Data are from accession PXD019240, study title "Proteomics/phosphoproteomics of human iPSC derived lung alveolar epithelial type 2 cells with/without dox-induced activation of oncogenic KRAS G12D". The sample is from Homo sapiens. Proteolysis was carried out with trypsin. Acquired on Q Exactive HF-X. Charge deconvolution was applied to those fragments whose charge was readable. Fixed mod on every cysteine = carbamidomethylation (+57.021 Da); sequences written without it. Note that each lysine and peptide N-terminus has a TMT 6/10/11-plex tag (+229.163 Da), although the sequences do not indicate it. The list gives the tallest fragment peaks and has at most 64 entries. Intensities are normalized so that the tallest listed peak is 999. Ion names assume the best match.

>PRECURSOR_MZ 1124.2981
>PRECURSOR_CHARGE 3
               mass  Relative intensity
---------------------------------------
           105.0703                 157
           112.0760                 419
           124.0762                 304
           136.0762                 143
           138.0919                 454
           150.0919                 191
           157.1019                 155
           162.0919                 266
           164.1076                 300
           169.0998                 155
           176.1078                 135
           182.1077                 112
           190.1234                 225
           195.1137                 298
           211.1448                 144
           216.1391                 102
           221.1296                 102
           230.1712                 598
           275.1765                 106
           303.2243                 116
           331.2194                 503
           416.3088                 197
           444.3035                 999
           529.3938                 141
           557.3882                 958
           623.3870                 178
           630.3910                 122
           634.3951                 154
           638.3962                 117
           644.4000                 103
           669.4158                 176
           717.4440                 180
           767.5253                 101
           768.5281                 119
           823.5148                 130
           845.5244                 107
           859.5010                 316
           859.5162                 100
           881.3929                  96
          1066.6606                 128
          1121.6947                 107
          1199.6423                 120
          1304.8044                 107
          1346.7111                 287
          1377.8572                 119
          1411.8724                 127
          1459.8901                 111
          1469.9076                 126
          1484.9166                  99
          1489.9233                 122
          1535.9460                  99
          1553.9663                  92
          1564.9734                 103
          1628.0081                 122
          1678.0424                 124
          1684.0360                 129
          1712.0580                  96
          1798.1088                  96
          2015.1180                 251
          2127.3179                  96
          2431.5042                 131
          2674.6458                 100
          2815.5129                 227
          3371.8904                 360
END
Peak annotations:
y(8): 859.5010
y(11) +PQD: 1199.6423
y(12) +F: 1346.7111
y(16): 2015.1180
b(1) +T: 331.2194
b(2) +I: 444.3035
b(3) +I: 557.3882
b(5) +PL: 767.5253
a(1): 303.2243
a(2): 416.3088
a(3): 529.3938
internal PKVD: 669.4158
tag ion: 230.1712
Matches:
- TIIPLISQCTPKVDFPQDQLTALTGR, probability 90%
Modifications: only the fixed ones
Chemical formula: C145[13C]8H254N36[15N]2O44S
Explained intensity: 37%
Cleavages seen: 8 of 25
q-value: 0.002
From protein: Malate dehydrogenase, mitochondrial (MDH2, P40926)
Organism: Homo sapiens
Stretches of unproven order: P4-L5, I6-T10, P11-D14, P16-D18, Q19-R26